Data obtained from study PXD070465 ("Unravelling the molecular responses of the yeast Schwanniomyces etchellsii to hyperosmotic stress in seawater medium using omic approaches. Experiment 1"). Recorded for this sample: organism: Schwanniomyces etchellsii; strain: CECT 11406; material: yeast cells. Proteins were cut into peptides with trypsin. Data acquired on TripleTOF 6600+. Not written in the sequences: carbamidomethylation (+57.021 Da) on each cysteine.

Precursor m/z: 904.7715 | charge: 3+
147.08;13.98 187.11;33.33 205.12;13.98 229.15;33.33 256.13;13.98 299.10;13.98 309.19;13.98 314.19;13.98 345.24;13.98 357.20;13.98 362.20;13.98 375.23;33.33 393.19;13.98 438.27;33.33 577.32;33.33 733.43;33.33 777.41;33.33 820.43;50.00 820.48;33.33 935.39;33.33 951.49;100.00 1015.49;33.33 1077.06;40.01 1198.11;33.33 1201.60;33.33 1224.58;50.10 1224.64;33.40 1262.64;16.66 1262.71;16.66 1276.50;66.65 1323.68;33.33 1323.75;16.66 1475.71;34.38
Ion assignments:
y9 951.49
b11 1276.50
y8 820.43
y12 1224.64
y3 375.23
y5 577.32
y7 733.43
y13 1323.68
Best hit: MDQPGYNELNNLVSSVMSGVTTSLR [90%]
Formula: C113H186N32O41S2; Mass error: +1.2 ppm; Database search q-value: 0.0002